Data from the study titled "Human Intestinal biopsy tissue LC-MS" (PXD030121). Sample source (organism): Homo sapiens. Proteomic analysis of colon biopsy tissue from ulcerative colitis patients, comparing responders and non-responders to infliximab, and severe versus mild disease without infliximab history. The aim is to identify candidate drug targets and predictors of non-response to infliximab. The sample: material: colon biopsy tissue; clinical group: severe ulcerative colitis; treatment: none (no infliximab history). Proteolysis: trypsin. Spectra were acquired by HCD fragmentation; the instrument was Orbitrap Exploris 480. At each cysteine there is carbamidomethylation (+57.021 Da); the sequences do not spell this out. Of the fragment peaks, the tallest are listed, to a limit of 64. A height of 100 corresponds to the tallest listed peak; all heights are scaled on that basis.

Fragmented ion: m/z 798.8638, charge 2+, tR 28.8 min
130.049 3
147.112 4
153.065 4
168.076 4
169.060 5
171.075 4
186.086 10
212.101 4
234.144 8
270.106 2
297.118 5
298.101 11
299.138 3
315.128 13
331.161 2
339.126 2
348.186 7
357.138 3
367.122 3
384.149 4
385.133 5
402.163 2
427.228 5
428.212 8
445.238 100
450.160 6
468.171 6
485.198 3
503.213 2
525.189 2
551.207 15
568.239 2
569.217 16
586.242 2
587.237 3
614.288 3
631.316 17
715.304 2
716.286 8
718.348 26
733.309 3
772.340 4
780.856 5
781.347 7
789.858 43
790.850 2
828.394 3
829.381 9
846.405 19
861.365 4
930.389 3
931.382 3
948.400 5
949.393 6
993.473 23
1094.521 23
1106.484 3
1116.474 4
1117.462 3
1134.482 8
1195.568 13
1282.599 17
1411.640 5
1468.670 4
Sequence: QGESTTFQSWPNSK
Chance of being right: 0.99
PTMs: none
Monoisotopic mass: 1595.7216 Da
Matched intensity: 78%
Backbone bonds with an ion: 13 of 13
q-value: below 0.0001
Order taken from the database: none
Peaks accounted for:
147.112 → y1
168.076 → b2-H2O
169.060 → b2-NH3
186.086 → b2
212.101 → int(PN)
234.144 → y2
297.118 → b3-H2O
298.101 → b3-NH3
315.128 → b3
331.161 → y3-NH3
348.186 → y3
384.149 → b4-H2O
385.133 → b4-NH3
402.163 → b4
427.228 → y4-H2O
428.212 → y4-NH3
445.238 → y4
485.198 → b5-H2O
586.242 → b6-H2O
614.288 → y5-NH3
631.316 → y5
718.348 → y6
733.309 → b7-H2O
789.858 → precursor-H2O 2+
828.394 → y7-H2O
829.381 → y7-NH3
846.405 → y7
861.365 → b8-H2O
948.400 → b9-H2O
949.393 → b9-NH3
993.473 → y8
1094.521 → y9
1134.482 → b10-H2O
1195.568 → y10
1282.599 → y11
1411.640 → y12
1468.670 → y13